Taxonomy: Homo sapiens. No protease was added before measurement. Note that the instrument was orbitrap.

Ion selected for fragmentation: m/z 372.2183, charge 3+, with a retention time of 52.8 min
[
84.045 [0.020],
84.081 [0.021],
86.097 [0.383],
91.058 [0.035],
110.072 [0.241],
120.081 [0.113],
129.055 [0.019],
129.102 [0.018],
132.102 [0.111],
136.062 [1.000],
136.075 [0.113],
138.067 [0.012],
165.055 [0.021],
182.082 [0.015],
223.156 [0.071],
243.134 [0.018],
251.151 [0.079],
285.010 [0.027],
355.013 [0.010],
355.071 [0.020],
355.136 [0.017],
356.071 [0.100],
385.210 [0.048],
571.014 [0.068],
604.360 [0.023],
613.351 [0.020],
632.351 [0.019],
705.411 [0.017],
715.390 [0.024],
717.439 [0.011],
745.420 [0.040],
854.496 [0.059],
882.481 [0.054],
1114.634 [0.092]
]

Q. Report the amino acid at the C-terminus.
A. L/I, that is, leucine or isoleucine.

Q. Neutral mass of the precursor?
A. 1113.633 Da, which is the difference m/z − 1.00728 multiplied by 3.

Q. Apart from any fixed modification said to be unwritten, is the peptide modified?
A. No modification to report.

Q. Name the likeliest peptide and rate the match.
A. HLYARQLTL
Chance of being right: 99%

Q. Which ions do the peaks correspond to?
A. imm. Q-NH3 at 84.045, imm. L/I at 86.097, imm. H at 110.072, y1 at 132.102, imm. Y at 136.075, a2 at 223.156, b2 at 251.151, b6++ at 385.210, precursor at 1114.634

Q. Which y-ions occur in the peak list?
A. y1.

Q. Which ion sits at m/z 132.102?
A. m/z 132.102 is y1: the last residue (L), charge 1+.

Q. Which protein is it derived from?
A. Tudor-interacting repair regulator protein (NUDT16L1, Q9BRJ7), residues 111 to 119.

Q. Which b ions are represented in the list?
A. b2 and b6.